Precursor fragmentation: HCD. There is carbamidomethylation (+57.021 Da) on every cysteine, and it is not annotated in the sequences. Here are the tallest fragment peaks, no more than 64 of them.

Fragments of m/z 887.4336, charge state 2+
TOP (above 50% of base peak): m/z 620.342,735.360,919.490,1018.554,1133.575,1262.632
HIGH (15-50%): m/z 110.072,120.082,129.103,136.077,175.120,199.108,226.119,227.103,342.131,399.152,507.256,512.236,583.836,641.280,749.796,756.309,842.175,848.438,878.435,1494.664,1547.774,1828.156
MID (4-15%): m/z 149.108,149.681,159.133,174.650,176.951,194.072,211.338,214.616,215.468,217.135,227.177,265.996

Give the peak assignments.
175.120: y1, 507.256: y5, 620.342: y6, 735.360: y7, 848.438: y8, 919.490: y9, 1018.554: y10, 1133.575: y11, 1262.632: y12, 1547.774: y15, 227.103: b2, 342.131: b3, 399.152: b4, 512.236: b5, 641.280: b6, 756.309: b7, 199.108: a2, 878.435: precursor-H2O++

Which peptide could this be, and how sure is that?
PEN[Deamidated]GLEDVAIDLSSSAR
Certainty: 99%
Alternative assignments: nothing close

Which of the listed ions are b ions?
b2, b3, b4, b5, b6 and b7.

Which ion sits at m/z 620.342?
m/z 620.342 is assigned as y6, that is, the last 6 residues (LSSSAR), charge 1+.

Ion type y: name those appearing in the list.
y1, y5, y6, y7, y8, y9, y10, y11, y12 and y15.